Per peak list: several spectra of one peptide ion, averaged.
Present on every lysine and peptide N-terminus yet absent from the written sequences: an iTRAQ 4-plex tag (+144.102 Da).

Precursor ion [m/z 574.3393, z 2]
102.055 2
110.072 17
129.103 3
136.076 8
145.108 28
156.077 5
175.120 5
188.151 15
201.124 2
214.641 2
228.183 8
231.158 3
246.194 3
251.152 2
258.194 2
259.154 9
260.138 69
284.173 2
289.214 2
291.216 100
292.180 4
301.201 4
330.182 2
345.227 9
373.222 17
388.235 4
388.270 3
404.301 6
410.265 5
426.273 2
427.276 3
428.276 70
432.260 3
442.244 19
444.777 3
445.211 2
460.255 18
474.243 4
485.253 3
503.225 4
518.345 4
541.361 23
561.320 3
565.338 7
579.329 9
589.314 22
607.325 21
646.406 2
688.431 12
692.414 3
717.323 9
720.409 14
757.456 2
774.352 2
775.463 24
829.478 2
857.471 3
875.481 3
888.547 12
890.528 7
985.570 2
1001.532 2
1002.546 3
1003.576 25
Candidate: DISFLHK (99%)
Modifications: only the fixed ones
Calculated monoisotopic mass: 1146.6641 Da
Order taken from the database: none
Ion assignments:
ion	m/z
imm H	110.07
intact tag	145.11
internal IS	201.12
internal LH	251.15
b1	260.14
y1	291.22
a2	345.23
b2	373.22
y5^2	388.24
y2-18	410.27
y2	428.28
a3	432.26
b3-18	442.24
y6^2	444.78
b3	460.26
internal SFLH	485.25
y3	541.36
precursor-18^2	565.34
a4	579.33
b4-18	589.31
b4	607.33
y4	688.43
a5	692.41
b5	720.41
y5-18	757.46
y5	775.46
a6	829.48
b6	857.47
y6	888.55

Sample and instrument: Organism: Plasmodium falciparum. How were the ions fragmented? By HCD.